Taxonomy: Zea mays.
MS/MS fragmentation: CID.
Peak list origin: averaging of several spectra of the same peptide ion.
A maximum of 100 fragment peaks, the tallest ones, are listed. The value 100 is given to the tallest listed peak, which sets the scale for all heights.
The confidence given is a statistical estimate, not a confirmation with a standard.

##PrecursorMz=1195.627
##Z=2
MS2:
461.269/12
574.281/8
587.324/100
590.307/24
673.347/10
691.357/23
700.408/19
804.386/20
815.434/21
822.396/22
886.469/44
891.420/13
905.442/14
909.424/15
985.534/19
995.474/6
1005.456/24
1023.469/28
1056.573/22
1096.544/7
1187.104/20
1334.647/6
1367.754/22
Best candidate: VVYVETMSNPTLAVADIPMLAR, 99%
Intensity explained: 96%
Peak assignments:
b4: 461.269
y5: 587.324
b5: 590.307
b6-H2O: 673.347
b6: 691.357
y6: 700.408
b7-H2O: 804.386
y7: 815.434
b7: 822.396
y8: 886.469
b8-H2O: 891.420
b8: 909.424
y9: 985.534
a9: 995.474
b9-H2O: 1005.456
b9: 1023.469
y10: 1056.573
y20(2+): 1096.544
parent-NH3(2+): 1187.104
b12: 1334.647
y13: 1367.754